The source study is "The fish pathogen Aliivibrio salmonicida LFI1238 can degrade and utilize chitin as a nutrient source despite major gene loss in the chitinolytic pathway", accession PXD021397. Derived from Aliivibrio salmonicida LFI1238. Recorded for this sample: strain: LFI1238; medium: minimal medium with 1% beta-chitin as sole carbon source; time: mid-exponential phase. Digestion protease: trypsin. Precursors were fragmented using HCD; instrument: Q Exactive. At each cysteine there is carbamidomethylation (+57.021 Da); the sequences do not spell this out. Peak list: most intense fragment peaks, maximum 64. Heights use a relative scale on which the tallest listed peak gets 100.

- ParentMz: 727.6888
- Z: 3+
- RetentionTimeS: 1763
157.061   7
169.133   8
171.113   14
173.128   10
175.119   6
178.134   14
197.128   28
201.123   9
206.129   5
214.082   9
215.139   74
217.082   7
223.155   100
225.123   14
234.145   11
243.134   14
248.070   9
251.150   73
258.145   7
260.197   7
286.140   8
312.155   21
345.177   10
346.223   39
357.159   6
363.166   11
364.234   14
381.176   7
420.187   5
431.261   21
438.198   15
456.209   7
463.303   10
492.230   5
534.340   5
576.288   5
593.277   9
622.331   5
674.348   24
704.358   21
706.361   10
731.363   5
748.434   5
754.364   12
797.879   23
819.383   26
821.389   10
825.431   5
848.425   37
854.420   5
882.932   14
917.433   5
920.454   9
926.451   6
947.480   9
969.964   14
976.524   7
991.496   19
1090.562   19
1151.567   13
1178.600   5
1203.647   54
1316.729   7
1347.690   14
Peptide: ELSSGLSCPVGFKN[+0.9840]GTDGNIK
Match probability: 99%
Molecular formula: C92H149N25O34S
Share of listed intensity explained: 34%
Bonds covered: 13 of 20
Protein match: Phospho-2-dehydro-3-deoxyheptonate aldolase (aroG, B6ER72)
Protein positions: 173-193
Order not fixed by the main ion series: E1-L2, P9-V10, G11-F12, G15-D17, G18-N19, I20-K21
Peak annotations:
* 215.139 = a_2
* 225.123 = b_2-H2O
* 243.134 = b_2
* 258.145 = internal-SGL
* 260.197 = y_2
* 312.155 = b_3-H2O
* 345.177 = internal-LSSG
* 357.159 = internal-CPV
* 431.261 = y_4
* 456.209 = b_5-H2O
* 576.288 = y_11++
* 704.358 = y_7
* 754.364 = y_14++
* 797.879 = y_15++
* 819.383 = y_8
* 854.420 = y_16++
* 882.932 = y_17++
* 926.451 = y_18++
* 947.480 = y_9
* 969.964 = y_19++
* 1151.567 = y_11
* 1347.690 = y_13